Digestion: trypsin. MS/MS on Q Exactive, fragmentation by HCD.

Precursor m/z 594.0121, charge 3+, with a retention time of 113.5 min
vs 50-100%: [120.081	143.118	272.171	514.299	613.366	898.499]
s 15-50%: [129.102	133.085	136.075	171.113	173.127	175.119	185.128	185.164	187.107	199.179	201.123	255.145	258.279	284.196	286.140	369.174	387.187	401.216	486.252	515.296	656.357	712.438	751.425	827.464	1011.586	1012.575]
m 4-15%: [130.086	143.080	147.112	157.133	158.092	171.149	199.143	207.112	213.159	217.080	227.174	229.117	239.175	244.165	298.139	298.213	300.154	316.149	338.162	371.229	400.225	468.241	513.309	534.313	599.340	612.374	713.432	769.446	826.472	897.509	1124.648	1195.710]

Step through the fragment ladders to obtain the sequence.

Precursor neutral mass is 1779.014 Da (m/z 594.0121, charge state 3+).

y-ion series, C-terminus onward, starting at 19.018 (water plus a proton):
y1 175.119: +156.101 = R
y2 272.171: +97.052 = P
y3 401.216: +129.045 = a gap consistent with E
y4 514.299: +113.083 = L/I
y5 613.366: +99.067 = V
y6 712.438: +99.072 = V
y7 827.464: +115.026 = D
y8 898.499: +71.035 = A
y9 1011.586: +113.087 = L/I
y11 1195.710: +184.124 = possibly A + L/I (order not shown)
Interval from the last y ion to the full peptide (MH+): 584.31 = unidentified residues

b ladder from the N-terminus, baseline proton = 1.007:
b2 171.113: +170.106 = possibly A + V, or G + L/I (order not shown)
b3 286.140: +115.027 = D
b4 387.187: +101.047 = T
b5 486.252: +99.065 = V
b7 656.357: +170.105 = possibly A + V, or G + L/I (order not shown)
b8 769.446: +113.089 = L/I

Between the cleavages of b 486.252 and y 1195.710, by the precursor mass: 99.07 = V
Between the cleavages of b 656.357 and y 1195.710, by the precursor mass: 71.04 = A

These steps get as far as [170.106 Da]DTVVALLADVVL[129.045 Da]PR, leaving the gaps open. I and L are not distinguished.

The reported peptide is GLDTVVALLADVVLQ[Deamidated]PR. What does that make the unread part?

170.106: GL, 170.106 by calculation
129.045: Q[Deamidated], 129.043 by calculation
The peptide's calculated mass is 1779.014 Da.

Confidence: 0.99
Peak identities: 143.12 a2, 157.13 internal AL-CO, 158.09 y1-NH3, 171.11 b2, 171.15 internal VV-CO, 173.13 internal TV-CO, 175.12 y1, 185.13 internal AL, 185.16 internal VL-CO, 199.14 internal VV, 199.18 internal LL-CO, 201.12 internal TV, 213.16 internal VL, 217.08 internal DT, 227.17 internal LL, 229.12 internal LD, 255.15 y2-NH3, 272.17 y2, 284.20 internal VAL, 286.14 b3, 298.14 internal DTV-H2O, 298.21 internal ALL, 300.15 internal LAD, 316.15 internal DTV, 369.17 b4-H2O, 371.23 internal TVVA, 387.19 b4, 401.22 y3, 468.24 b5-H2O, 486.25 b5, 514.30 y4, 515.30 y4 13C, 613.37 y5, 656.36 b7, 712.44 y6, 713.43 y6 13C, 751.43 b8-H2O, 769.45 b8, 827.46 y7, 898.50 y8, 1011.59 y9, 1012.58 y9 13C, 1195.71 y11